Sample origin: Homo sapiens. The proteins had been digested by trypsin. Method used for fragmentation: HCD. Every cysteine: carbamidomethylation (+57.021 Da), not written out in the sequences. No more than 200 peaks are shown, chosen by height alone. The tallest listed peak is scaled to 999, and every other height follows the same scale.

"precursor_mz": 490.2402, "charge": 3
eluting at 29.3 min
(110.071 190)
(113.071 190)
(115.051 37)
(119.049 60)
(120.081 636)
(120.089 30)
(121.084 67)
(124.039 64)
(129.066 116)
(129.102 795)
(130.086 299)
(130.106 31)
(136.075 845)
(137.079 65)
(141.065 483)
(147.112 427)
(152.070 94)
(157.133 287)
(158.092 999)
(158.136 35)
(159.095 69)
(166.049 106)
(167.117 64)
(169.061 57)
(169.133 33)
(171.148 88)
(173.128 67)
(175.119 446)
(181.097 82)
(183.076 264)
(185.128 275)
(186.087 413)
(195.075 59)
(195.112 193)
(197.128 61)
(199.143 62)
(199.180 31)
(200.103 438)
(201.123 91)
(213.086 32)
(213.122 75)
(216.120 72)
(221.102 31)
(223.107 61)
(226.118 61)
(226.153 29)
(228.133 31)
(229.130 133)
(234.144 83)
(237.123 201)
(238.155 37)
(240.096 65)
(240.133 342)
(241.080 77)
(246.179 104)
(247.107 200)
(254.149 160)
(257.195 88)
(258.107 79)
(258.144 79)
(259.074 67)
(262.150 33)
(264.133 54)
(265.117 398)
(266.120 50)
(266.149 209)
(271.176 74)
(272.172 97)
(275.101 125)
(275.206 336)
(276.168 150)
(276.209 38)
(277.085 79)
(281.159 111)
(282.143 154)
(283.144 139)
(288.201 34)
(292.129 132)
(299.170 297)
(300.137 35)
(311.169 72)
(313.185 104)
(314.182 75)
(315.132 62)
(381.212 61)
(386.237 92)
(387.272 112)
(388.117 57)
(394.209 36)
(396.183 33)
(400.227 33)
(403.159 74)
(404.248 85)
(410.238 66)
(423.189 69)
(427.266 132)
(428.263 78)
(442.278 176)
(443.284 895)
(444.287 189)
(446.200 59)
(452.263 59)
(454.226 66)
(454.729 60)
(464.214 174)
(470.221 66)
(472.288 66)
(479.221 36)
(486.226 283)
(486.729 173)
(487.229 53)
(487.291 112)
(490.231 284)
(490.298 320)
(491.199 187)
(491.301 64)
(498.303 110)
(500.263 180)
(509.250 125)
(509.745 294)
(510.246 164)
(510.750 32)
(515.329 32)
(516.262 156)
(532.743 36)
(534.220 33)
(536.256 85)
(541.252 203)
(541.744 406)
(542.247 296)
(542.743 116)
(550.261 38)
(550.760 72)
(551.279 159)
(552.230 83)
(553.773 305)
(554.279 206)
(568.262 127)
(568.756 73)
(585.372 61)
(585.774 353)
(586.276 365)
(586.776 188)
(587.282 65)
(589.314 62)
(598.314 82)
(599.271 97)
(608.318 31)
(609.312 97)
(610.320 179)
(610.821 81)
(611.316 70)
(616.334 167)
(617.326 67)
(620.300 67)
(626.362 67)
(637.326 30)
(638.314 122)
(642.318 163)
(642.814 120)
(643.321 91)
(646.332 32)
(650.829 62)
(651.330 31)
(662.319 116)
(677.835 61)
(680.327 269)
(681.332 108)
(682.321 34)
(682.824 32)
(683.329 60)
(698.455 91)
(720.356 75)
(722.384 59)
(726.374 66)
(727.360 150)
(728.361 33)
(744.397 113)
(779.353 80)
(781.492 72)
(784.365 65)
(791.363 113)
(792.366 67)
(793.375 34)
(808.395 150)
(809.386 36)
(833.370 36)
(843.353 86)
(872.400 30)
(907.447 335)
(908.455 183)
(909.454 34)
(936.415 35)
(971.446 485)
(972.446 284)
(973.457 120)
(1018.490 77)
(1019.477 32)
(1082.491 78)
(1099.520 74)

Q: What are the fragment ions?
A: [(158.09, "a2"), (136.08, "immonium Y"), (129.10, "y1-H2O"), (971.45, "y7"), (147.11, "y1"), (186.09, "b2"), (541.74, "y8-NH3^2"), (586.28, "y9^2+i"), (585.77, "y9^2"), (275.21, "y2"), (907.45, "y7-CH4SO"), (553.77, "y9-CH4SO^2"), (130.09, "y1-NH3"), (299.17, "b3"), (542.25, "y8-NH3^2+i"), (972.45, "y7+i"), (486.23, "y7^2"), (680.33, "y5"), (554.28, "y9-CH4SO^2+i"), (541.25, "y8-H2O^2"), (586.78, "y9^2+2i"), (908.46, "y7-CH4SO+i"), (610.32, "y10-CH4SO^2"), (486.73, "y7^2+i"), (642.32, "y10^2"), (551.28, "y4"), (282.14, "b3-NH3"), (973.46, "y7+2i"), (642.81, "y10^2+i"), (542.74, "y8-NH3^2+2i"), (662.32, "y5-H2O"), (791.36, "y6-NH3"), (281.16, "b3-H2O"), (681.33, "y5+i"), (313.19, "internal-LAQ"), (386.24, "y3-H2O"), (643.32, "y10^2+2i"), (257.20, "y2-H2O"), (404.25, "y3"), (610.82, "y10-CH4SO^2+i"), (271.18, "a3"), (159.10, "a2+i"), (792.37, "y6-NH3+i"), (454.23, "y7-CH4SO^2"), (137.08, "immonium Y+i"), (587.28, "y9^2+3i"), (677.84, "y11^2"), (454.73, "y7-CH4SO^2+i"), (169.06, "b2-NH3"), (487.23, "y7^2+2i"), (276.21, "y2+i"), (550.26, "y8^2"), (909.45, "y7-CH4SO+2i"), (793.38, "y6-NH3+2i"), (396.18, "y6-NH3^2"), (534.22, "internal-EM(+15.99)EK"), (130.11, "y1-H2O+i")]

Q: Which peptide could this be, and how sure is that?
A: {"NALAQYQEM(+15.99)EKK": "secure"}

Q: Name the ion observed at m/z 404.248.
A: m/z 404.248 is assigned as y3, that is, the last 3 residues (EKK), charge 1+.

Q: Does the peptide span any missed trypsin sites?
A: 1 skipped, after K11.

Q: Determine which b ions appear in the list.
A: b2 and b3.

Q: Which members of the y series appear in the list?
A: y1, y2, y3, y4, y5, y7, y8, y9, y10 and y11.